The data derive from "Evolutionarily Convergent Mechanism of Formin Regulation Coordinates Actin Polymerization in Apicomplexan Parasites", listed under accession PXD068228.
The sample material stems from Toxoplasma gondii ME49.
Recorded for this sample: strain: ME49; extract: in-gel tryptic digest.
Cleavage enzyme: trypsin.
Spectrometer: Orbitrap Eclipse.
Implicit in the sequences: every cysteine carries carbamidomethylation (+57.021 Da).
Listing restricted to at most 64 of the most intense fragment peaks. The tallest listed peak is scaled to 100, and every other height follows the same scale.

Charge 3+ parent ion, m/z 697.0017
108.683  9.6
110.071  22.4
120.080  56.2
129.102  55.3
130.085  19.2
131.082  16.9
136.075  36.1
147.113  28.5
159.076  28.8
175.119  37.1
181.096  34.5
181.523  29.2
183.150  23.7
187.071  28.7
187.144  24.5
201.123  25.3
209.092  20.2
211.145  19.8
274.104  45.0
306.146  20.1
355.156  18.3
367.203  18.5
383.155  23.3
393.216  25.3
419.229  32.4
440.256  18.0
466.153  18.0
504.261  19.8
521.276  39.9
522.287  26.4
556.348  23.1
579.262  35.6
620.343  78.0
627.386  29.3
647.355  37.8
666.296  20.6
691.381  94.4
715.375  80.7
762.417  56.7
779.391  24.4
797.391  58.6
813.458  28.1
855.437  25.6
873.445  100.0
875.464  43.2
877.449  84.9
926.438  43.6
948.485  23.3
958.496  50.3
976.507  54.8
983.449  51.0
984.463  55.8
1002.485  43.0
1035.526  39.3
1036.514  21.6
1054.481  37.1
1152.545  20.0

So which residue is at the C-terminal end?
That is lysine (K).

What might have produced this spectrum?
EPPLCSLEGASADAAVQM(+15.99)VK (firm)

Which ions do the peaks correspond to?
691.381 -> y6; 877.449 -> y8; 620.343 -> y5; 797.391 -> b7; 762.417 -> y7; 129.102 -> y1-H2O; 983.449 -> b9; 274.104 -> int. SAD; 926.438 -> b8; 521.276 -> y4; 1035.526 -> y10; 1054.481 -> b10; 579.262 -> b5-H2O; 419.229 -> b4-H2O; 627.386 -> y6-CH4SO; 147.113 -> y1; 393.216 -> y3; 948.485 -> y9; 556.348 -> y5-CH4SO; 666.296 -> b6-H2O; 209.092 -> b2-H2O; 306.146 -> b3-H2O; 130.085 -> y1-NH3

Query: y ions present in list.
y1, y3, y4, y5, y6, y7, y8, y9 and y10.

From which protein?
Transmembrane protein (TGME49_226710, S8F0Z6), residues 276 to 295.